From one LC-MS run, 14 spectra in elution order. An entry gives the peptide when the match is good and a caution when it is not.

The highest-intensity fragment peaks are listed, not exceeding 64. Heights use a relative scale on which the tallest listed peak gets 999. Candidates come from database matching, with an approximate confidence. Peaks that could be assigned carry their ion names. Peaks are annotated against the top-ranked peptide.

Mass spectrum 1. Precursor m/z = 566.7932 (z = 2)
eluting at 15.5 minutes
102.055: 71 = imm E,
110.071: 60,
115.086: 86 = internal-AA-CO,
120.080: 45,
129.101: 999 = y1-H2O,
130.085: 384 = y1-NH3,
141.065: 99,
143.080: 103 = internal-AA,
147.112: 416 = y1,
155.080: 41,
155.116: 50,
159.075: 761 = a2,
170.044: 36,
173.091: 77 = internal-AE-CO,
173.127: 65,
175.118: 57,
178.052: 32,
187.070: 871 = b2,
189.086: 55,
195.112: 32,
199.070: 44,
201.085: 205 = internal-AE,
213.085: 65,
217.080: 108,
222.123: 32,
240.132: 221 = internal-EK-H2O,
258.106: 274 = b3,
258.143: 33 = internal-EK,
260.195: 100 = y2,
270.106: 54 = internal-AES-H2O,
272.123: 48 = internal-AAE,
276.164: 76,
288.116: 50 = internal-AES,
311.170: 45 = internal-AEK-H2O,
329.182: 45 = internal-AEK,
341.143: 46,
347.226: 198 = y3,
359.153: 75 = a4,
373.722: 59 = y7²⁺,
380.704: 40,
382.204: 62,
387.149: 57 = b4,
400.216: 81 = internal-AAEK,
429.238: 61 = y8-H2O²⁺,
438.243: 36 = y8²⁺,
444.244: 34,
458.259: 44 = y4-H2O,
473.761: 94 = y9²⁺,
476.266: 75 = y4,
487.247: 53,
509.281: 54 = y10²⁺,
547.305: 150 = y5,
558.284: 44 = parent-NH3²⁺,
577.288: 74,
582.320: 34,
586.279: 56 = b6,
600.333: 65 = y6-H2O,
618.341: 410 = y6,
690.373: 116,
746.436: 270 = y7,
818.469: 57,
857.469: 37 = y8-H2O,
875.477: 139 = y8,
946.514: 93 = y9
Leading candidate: DAAEKAAESLK
P(correct): 99%
Another precursor seems to contribute: SEVKLTAETR (2+, m/z 567.31): 175.118: y1, 217.080: b2, 276.164: y2, 444.244: b4, 577.288: y5, 690.373: y6, 818.469: y7

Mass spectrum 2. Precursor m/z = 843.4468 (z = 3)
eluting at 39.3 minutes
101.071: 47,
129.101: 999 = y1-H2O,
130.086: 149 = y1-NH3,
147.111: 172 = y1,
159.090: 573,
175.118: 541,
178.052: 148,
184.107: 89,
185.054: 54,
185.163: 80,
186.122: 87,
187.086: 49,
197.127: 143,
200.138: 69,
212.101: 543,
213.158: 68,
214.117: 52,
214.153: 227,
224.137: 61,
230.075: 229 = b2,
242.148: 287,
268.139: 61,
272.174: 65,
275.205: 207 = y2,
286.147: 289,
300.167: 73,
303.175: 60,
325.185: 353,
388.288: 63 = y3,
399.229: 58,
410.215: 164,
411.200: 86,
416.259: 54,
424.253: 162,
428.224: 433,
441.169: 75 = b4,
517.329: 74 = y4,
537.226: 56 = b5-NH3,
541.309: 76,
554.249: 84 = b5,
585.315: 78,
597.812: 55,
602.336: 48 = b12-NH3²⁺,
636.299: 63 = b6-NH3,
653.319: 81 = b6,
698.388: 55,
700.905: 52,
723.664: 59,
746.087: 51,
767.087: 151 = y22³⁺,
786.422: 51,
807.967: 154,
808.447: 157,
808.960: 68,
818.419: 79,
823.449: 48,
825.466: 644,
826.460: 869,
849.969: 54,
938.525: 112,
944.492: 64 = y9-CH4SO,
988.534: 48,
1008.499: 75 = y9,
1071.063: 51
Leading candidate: DNPNLVIKGGVLDGKAM[Oxidation]SADEIKK
P(correct): 90%

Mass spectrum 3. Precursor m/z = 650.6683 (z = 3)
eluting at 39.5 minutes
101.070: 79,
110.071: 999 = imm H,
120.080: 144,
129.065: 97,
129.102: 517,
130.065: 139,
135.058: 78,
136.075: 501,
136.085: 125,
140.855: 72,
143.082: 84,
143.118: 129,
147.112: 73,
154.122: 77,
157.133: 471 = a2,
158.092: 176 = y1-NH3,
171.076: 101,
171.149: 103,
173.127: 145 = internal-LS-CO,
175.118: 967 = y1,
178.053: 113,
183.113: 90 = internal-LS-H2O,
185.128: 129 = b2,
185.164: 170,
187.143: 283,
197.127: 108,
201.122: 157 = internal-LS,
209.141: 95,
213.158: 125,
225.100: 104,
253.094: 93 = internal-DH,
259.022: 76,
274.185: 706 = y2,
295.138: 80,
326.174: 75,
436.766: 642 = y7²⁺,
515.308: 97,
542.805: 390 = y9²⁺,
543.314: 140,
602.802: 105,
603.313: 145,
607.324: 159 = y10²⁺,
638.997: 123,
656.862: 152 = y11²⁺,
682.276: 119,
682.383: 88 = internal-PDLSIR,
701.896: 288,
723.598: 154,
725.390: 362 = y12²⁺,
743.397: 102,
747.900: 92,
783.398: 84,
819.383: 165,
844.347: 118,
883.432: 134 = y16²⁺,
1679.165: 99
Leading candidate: ALGSGDHVEPDLSIREVR
P(correct): 90%

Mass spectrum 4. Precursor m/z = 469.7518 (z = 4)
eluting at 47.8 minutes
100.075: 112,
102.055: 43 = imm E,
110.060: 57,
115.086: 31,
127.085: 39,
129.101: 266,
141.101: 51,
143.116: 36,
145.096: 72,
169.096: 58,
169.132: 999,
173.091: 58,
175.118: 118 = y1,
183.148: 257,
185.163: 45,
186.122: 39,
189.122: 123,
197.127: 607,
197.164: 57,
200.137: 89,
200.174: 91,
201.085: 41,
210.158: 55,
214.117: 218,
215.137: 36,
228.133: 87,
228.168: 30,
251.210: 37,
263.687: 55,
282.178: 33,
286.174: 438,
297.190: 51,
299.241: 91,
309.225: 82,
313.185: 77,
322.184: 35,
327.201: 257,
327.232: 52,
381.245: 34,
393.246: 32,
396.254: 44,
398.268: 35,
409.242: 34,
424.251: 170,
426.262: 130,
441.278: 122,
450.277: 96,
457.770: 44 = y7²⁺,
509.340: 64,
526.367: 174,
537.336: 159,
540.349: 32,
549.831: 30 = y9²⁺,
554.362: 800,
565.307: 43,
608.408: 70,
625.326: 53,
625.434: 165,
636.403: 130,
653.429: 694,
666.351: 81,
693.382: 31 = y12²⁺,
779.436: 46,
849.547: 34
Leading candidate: TNM[Oxidation]KTGEALVIELERR
P(correct): 90%

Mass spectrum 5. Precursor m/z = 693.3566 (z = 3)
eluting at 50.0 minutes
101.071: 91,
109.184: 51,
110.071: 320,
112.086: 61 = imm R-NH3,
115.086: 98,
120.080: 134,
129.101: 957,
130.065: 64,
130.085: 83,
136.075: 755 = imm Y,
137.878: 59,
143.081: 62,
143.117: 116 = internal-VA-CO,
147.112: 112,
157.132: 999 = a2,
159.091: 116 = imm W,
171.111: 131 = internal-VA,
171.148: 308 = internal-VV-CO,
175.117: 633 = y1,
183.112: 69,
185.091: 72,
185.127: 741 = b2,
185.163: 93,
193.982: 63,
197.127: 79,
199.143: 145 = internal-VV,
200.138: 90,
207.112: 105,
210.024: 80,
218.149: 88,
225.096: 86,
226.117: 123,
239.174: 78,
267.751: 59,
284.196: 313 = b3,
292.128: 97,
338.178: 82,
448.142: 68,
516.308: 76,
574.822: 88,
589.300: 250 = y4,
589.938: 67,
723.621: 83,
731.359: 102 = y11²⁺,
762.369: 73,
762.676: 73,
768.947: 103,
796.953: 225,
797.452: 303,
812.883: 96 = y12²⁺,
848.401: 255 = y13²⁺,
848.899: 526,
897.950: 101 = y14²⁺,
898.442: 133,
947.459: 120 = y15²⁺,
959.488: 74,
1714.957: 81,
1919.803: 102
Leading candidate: AIVVAYNKWDTLDEERR
P(correct): 90%

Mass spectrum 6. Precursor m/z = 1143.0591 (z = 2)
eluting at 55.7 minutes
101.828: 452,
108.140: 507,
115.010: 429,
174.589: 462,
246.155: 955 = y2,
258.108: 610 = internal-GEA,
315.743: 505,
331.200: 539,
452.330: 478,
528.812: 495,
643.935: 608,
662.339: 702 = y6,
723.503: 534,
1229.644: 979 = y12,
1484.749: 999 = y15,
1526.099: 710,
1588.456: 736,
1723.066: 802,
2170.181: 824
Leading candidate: VIGEAESDPGTPGSNLVTSIDAR
P(correct): 60%
Competing matches: another sequence or form, probability 40%

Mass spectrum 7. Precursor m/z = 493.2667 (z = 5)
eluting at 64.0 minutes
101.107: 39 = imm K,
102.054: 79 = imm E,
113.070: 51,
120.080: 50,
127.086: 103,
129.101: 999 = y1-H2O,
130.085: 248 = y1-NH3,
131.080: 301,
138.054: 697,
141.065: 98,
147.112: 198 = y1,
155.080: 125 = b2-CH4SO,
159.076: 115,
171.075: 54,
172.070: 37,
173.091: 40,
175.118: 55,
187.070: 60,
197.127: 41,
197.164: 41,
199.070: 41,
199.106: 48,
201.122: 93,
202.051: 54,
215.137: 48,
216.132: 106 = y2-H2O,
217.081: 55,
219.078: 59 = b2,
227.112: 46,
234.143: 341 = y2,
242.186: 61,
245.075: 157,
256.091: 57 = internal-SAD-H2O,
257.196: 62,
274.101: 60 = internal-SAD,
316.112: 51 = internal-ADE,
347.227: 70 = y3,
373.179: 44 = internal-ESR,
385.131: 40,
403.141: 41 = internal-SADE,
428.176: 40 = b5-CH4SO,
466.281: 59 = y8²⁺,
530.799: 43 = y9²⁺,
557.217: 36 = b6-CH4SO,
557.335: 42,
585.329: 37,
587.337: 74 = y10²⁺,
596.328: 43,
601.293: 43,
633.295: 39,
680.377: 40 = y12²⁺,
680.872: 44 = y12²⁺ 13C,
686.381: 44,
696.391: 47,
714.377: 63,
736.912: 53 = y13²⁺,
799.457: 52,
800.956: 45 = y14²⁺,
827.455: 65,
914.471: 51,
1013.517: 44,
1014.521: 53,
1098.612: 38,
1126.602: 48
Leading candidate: AM[Oxidation]SADEIKKLADLESREVLLSK
P(correct): 90%

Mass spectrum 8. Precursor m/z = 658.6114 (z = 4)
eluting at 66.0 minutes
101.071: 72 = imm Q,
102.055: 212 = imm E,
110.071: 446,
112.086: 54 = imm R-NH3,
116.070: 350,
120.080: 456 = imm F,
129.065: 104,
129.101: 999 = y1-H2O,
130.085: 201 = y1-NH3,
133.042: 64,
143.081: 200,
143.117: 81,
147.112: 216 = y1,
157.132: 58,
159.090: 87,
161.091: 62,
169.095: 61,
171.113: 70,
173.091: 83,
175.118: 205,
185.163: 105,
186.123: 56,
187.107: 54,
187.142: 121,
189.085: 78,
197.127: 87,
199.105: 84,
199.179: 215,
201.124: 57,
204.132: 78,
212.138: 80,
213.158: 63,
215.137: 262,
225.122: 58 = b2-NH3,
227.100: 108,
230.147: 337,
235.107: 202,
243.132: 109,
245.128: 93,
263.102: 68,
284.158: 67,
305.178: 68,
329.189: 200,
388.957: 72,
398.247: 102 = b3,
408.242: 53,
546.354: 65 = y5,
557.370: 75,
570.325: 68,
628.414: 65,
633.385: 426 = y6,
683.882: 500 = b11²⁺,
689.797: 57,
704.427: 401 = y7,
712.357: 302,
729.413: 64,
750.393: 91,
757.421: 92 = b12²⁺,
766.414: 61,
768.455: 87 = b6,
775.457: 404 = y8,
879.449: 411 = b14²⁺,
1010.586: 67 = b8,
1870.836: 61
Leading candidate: LQRLKELEQIDFEDVAASGLTKK
P(correct): 90%

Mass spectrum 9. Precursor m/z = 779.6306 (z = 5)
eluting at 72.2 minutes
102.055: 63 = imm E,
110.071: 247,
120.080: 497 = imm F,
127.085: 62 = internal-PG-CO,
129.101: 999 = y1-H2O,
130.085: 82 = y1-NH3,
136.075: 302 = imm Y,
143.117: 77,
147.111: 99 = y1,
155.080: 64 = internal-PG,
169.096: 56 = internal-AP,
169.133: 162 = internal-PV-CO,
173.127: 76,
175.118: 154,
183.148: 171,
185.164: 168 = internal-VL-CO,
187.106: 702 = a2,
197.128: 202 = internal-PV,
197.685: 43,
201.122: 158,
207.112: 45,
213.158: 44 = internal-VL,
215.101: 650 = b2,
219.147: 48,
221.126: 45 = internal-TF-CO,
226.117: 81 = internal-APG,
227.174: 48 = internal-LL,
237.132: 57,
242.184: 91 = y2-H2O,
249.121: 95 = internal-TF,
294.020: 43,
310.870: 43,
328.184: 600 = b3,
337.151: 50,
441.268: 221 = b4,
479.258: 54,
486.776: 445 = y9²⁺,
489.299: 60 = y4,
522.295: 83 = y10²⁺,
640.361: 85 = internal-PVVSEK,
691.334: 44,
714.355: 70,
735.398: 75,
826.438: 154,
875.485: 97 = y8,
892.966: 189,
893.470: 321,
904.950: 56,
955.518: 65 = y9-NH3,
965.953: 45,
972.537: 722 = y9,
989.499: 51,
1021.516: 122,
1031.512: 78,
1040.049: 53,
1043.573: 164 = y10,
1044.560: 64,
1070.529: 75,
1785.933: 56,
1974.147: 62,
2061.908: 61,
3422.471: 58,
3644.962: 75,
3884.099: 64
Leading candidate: DVLLKPVVSEKSYALLDENKYTFVVAPGSNKTQIK
P(correct): 60%
Competing matches: another sequence or form, probability 40%

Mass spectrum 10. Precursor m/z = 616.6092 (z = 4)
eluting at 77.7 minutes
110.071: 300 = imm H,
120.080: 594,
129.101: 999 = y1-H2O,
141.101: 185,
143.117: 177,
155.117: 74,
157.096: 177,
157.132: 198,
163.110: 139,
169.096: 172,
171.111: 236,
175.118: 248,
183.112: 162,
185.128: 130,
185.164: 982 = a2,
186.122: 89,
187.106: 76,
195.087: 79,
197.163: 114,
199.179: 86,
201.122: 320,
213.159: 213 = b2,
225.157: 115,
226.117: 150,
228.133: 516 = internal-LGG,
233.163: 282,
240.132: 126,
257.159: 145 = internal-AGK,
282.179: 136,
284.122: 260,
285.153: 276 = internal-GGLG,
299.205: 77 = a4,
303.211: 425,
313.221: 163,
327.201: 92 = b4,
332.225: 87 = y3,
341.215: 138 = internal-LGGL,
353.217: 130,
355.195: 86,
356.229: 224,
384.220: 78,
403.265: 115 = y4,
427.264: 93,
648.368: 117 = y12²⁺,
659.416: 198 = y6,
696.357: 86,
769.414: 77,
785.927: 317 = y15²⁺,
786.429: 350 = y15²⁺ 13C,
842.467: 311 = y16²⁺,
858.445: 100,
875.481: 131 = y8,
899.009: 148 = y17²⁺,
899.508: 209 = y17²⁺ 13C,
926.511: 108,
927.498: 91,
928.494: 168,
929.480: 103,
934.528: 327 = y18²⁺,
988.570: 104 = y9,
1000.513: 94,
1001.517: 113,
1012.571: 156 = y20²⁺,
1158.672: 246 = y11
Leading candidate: VLGGLGVAIISTSHGLLTDKQAGKK
P(correct): 99%

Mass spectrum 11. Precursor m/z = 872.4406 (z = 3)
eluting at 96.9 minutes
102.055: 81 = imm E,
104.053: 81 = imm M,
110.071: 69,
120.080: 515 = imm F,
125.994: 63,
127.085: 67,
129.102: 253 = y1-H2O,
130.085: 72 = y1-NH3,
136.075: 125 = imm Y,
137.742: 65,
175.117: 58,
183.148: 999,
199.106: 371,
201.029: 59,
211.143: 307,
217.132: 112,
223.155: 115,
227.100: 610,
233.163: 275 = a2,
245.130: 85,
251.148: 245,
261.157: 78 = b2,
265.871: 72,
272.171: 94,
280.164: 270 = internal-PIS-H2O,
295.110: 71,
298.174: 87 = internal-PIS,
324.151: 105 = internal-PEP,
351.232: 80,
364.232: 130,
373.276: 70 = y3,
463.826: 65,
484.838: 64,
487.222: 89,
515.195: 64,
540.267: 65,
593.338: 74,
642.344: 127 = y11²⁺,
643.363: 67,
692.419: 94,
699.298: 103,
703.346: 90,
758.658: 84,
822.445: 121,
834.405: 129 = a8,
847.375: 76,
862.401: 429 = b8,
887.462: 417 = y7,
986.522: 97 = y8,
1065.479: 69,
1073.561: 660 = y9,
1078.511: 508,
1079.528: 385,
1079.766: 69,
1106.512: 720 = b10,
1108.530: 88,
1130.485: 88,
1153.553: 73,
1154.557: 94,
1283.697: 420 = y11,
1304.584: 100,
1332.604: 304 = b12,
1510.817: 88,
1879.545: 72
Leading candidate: LFDGRSGEPFPEPISVGYMYILK
P(correct): 90%

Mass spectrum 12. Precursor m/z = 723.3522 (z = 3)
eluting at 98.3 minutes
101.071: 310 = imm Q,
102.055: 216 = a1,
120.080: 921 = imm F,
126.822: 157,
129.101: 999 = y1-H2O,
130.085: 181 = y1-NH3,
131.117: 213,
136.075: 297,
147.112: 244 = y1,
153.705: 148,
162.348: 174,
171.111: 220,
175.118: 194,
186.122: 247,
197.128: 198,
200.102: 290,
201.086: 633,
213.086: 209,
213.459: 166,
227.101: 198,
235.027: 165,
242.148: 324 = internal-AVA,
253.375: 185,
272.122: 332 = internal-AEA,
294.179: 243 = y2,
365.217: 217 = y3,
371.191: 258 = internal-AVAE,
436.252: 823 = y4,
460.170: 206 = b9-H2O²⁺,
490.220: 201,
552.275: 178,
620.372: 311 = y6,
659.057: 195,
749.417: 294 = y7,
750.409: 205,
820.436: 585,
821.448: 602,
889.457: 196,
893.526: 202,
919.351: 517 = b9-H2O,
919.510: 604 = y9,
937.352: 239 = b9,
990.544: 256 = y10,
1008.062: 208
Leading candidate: EGGKM[Oxidation]SDDTLQAVAEAIAAFK
P(correct): 90%

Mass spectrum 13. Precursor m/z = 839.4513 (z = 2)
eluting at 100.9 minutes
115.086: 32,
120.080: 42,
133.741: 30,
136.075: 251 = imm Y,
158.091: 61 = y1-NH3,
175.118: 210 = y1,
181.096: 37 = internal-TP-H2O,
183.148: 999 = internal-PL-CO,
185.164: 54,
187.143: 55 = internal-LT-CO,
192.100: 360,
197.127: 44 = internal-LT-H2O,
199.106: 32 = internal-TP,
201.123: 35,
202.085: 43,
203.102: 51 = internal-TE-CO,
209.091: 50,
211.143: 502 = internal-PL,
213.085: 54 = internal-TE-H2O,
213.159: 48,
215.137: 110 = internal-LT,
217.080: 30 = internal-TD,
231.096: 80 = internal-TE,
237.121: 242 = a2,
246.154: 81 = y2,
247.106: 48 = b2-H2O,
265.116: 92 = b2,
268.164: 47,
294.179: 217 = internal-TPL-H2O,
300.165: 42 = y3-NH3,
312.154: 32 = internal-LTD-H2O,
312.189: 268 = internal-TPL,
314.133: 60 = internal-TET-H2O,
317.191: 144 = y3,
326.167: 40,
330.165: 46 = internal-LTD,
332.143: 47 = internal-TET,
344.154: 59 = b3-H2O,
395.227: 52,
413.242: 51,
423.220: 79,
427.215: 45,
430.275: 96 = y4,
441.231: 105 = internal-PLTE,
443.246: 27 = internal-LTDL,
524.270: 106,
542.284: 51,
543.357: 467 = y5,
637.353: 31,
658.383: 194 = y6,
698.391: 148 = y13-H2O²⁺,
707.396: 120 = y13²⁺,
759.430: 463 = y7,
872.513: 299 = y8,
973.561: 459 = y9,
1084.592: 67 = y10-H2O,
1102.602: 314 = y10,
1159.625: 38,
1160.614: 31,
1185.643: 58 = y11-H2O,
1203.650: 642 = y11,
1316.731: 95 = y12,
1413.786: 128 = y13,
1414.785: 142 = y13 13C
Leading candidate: YTPLTETLTDLLAAR
P(correct): 99%

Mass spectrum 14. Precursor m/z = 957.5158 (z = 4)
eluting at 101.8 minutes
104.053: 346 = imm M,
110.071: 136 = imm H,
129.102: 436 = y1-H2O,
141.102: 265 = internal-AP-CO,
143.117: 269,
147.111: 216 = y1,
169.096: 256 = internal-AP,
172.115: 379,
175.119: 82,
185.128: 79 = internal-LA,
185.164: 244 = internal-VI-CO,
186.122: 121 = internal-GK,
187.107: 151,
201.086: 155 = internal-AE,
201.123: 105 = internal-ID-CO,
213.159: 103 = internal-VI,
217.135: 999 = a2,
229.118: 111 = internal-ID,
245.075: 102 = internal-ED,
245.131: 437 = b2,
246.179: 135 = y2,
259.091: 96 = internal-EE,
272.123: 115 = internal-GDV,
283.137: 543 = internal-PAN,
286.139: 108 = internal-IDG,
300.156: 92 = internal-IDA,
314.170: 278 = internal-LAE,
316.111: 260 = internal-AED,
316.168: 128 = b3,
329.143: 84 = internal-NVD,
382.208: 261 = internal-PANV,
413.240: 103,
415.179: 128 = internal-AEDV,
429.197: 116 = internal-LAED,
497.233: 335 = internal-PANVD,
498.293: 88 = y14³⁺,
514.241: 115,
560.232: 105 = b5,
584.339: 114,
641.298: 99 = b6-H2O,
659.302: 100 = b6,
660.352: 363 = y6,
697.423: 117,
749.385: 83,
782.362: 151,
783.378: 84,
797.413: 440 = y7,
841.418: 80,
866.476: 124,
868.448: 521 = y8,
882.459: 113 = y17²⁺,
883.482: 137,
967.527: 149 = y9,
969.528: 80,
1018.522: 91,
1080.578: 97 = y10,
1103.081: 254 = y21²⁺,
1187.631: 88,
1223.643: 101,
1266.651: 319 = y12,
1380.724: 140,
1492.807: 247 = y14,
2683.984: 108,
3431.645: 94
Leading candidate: MLAEDVVIDGKVIAPANVDLGDVLIDALVAHGVEEVK
P(correct): 90%

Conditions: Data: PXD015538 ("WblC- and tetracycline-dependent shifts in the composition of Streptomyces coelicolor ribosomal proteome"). The material is from Streptomyces coelicolor A3(2). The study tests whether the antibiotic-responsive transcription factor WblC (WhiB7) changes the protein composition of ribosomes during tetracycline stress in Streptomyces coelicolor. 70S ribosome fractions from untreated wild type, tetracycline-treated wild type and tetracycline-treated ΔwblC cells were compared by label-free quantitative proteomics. YEME cultures treated with 0.25 µg/ml tetracycline for 2 h; 70S ribosomes purified by sucrose gradient, urea denatured, reduced, alkylated, trypsin digested, C18 cleaned; nanoLC C18 100 min gradient, Q Exactive HCD, label-free quantification in MaxQuant. Conditions of this sample: strain: A3(2); material: 70S ribosome fraction; genotype: wild type; treatment: untreated. Protease used: trypsin. The fragmentation method was HCD, and the measurements were made on Q Exactive.